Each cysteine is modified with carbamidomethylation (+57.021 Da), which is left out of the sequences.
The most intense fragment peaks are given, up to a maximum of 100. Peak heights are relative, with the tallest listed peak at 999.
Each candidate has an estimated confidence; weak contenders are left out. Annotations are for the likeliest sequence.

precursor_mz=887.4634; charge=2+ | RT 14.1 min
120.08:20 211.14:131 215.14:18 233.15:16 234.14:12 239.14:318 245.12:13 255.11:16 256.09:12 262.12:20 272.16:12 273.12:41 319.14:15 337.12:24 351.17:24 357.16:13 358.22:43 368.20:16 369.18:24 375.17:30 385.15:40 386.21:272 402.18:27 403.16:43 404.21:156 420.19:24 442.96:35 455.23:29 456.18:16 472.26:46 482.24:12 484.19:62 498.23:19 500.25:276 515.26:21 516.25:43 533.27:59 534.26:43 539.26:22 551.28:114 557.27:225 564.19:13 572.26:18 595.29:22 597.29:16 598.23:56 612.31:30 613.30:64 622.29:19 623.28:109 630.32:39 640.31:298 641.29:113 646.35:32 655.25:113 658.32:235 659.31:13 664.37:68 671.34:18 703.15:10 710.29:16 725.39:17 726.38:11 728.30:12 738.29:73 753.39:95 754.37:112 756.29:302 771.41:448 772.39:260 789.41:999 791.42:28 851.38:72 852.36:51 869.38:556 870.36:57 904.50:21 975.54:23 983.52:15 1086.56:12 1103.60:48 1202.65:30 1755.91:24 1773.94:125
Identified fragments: 791.42 -> y7, 904.50 -> y8, 975.54 -> y9, 1103.60 -> y10, 1202.65 -> y11, 572.26 -> b5, 671.34 -> b6, 983.52 -> b9, 1086.56 -> y10-NH3
Possible identities: {"SLDQQVQALSDEILSK": "90%"}
Theoretical neutral mass: 1772.9156 Da
Error: -1.9 ppm
Intensity explained: 3%

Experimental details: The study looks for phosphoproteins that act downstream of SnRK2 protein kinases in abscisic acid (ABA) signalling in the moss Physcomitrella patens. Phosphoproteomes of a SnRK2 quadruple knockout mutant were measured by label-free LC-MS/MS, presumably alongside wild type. The sample: organism: Physcomitrella patens. Digest: trypsin. The instrument used was TripleTOF 5600.